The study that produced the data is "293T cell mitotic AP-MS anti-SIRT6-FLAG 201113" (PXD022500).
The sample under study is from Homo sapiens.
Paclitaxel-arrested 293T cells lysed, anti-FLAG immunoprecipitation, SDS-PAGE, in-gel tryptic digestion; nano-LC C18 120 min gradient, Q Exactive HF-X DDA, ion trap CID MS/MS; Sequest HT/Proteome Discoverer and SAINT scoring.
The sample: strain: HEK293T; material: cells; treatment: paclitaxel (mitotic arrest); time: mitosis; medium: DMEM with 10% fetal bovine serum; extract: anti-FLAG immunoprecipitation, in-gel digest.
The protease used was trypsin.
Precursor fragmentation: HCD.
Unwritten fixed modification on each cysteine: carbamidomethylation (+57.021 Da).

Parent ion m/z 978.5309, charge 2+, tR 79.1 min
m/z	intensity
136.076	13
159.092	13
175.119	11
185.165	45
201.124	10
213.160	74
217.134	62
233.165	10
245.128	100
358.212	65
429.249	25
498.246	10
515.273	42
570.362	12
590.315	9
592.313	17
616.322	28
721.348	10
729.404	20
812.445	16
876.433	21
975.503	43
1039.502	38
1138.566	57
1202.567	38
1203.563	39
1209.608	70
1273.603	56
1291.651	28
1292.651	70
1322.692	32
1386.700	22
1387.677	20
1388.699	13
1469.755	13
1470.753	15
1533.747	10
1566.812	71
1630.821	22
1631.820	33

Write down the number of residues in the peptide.
16 residues in total.

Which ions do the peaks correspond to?
175.12 → y1+ +R
515.27 → y4+ +GPW
616.32 → y5+ +T
729.40 → y6+ +I
876.43 → y7+ +M[+15.9949]
1039.50 → y8+ +Y
1202.57 → y9+ +Y
1273.60 → y10+ +A
1386.70 → y11+ +I
1533.75 → y12+ +F
1630.82 → y13+ +P
213.16 → b2+ +VL
570.36 → b5+ +LPF
498.25 → y4-NH3+
812.45 → y7-CH4SO+
975.50 → y8-CH4SO+
1138.57 → y9-CH4SO+
1209.61 → y10-CH4SO+
1322.69 → y11-CH4SO+
1469.76 → y12-CH4SO+
1566.81 → y13-CH4SO+
185.17 → a2+
358.21 → internal-LPF
429.25 → internal-PFIA
592.31 → internal-PFIAY
136.08 → imm(Y)
159.09 → imm(W)
1203.56 → y9+ 13C
1470.75 → y12-CH4SO+ 13C
1631.82 → y13+ 13C

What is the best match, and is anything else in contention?
  VLLPFIAYYM[+15.9949]ITGPWR (0.99)

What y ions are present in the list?
y1, y4, y5, y6, y7, y8, y9, y10, y11, y12 and y13.

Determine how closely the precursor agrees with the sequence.
The mass error is +4.8 ppm, as the calculated m/z is 978.5262.

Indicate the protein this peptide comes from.
General transcription factor 3C polypeptide 5 (GTF3C5, Q9Y5Q8), residues 282 to 297.

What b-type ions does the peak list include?
b2 and b5.